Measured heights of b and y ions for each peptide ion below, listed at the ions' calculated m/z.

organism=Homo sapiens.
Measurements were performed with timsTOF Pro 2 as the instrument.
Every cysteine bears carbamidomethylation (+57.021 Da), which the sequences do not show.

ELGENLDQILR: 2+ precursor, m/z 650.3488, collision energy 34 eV
(243.134 29)[b2] (288.203 13)[y2] (300.155 29)[b3] (401.287 13)[y3]
(429.198 21)[b4] (529.346 100)[y4] (543.241 38)[b5] (644.373 23)[y5]
(656.325 20)[b6] (757.457 15)[y6] (771.352 8)[b7] (871.500 33)[y7]
(899.411 15)[b8] (1000.542 3)[y8] (1012.495 13)[b9] (1057.564 39)[y9]
(1125.579 21)[b10]

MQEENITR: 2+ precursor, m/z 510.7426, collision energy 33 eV
(260.106 42)[b2] (389.149 9)[b3] (389.251 33)[y3] (503.294 67)[y4]
(518.192 52)[b4] (632.336 96)[y5] (761.379 100)[y6] (889.437 79)[y7]

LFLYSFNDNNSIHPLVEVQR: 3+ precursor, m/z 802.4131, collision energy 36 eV
(261.160 36)[b2] (374.244 29)[b3] (402.246 32)[y3] (489.280 16)[y8++]
(537.307 20)[b4] (624.339 17)[b5] (630.357 31)[y5] (646.359 19)[y11++]
(703.381 32)[y12++] (743.441 15)[y6] (817.916 18)[y14++] (840.494 45)[y7]
(885.451 23)[b7] (891.450 55)[y15++] (934.966 100)[y16++] (977.553 25)[y8]
(1016.498 47)[y17++] (1073.040 50)[y18++] (1090.637 28)[y9] (1146.574 25)[y19++]
(1177.669 15)[y10]

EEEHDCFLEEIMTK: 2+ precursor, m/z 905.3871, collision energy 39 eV
(248.160 100)[y2] (379.201 82)[y3] (388.135 40)[b3] (492.285 65)[y4]
(525.194 37)[b4] (621.328 79)[y5] (640.221 74)[b5] (750.370 54)[y6]
(800.252 87)[b6] (863.454 11)[y7] (947.320 56)[b7] (1010.523 40)[y8]
(1060.404 9)[b8] (1170.553 49)[y9] (1189.447 53)[b9] (1285.580 44)[y10]
(1318.489 35)[b10] (1431.573 35)[b11] (1562.614 26)[b12]

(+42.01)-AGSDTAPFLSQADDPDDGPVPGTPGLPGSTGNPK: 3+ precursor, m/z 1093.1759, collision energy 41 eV
(415.230 52)[y4] (474.183 40)[b5] (512.775 100)[y11++] (545.220 19)[b6]
(640.336 70)[y14++] (757.384 41)[y8] (789.341 41)[b8] (902.425 7)[b9]
(1024.542 27)[y11] (1279.664 31)[y14] (1367.154 41)[y28++]

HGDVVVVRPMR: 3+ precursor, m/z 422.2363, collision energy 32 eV
(280.160 41)[y4++] (310.115 100)[b3] (379.229 48)[y6++] (403.212 37)[y3]
(409.183 28)[b4] (478.297 36)[y8++] (508.251 45)[b5] (757.450 29)[y6]
(856.519 24)[y7]

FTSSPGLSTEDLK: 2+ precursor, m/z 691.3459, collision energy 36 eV
(249.123 54)[b2] (260.197 100)[y2] (336.155 69)[b3] (375.224 64)[y3]
(504.266 66)[y4] (577.262 61)[b6] (605.314 45)[y5] (692.346 94)[y6]
(805.430 40)[y7] (862.452 43)[y8] (959.504 80)[y9] (1046.536 35)[y10]
(1133.568 45)[y11] (1234.616 79)[y12]

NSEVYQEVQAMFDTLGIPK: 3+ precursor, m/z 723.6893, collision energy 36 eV
(244.166 54)[y2] (264.181 100)[y5++] (414.271 75)[y4] (430.193 58)[b4]
(628.403 34)[y6] (721.315 55)[b6] (743.430 44)[y7] (850.358 38)[b7]
(890.498 36)[y8] (949.426 43)[b8] (1021.539 40)[y9] (1092.576 80)[y10]
(1220.634 48)[y11] (1426.631 10)[b12]

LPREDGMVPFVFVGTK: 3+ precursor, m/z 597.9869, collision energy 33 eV
(447.758 57)[y8++] (551.319 21)[y5] (591.323 26)[y11++] (611.315 19)[b5]
(650.387 59)[y6] (668.336 100)[b6] (797.456 23)[y7] (799.377 24)[b7]
(894.508 24)[y8] (898.445 38)[b8] (1142.566 19)[b10]

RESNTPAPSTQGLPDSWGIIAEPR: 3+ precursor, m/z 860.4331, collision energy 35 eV
(272.172 32)[y2] (378.685 100)[b7++] (401.214 37)[y3] (472.251 13)[y4]
(585.281 67)[b11++] (585.336 29)[y5] (588.274 35)[b5] (613.792 78)[b12++]
(620.820 71)[y11++] (670.334 81)[b13++] (677.362 38)[y12++] (685.326 38)[b6]
(698.420 21)[y6] (718.860 38)[b14++] (755.441 33)[y7] (756.363 72)[b7]
(941.440 81)[b18++] (941.520 20)[y8] (997.982 13)[b19++] (1028.552 53)[y9]
(1041.496 6)[b10] (1169.555 7)[b11] (1226.576 41)[b12] (1240.632 15)[y11]
(1339.660 27)[b13]

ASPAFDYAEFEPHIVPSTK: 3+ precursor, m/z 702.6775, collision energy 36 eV
(248.160 96)[y2] (327.166 84)[b4] (335.193 57)[y3] (432.245 32)[y4]
(439.758 61)[y8++] (504.280 29)[y9++] (531.314 86)[y5] (642.335 100)[y11++]
(644.398 41)[y6] (677.854 51)[y12++] (759.385 72)[y13++] (781.457 25)[y7]
(878.509 74)[y8] (890.433 76)[y15++] (925.952 73)[y16++] (974.478 77)[y17++]
(1007.552 58)[y9] (1154.620 30)[y10] (1283.663 75)[y11]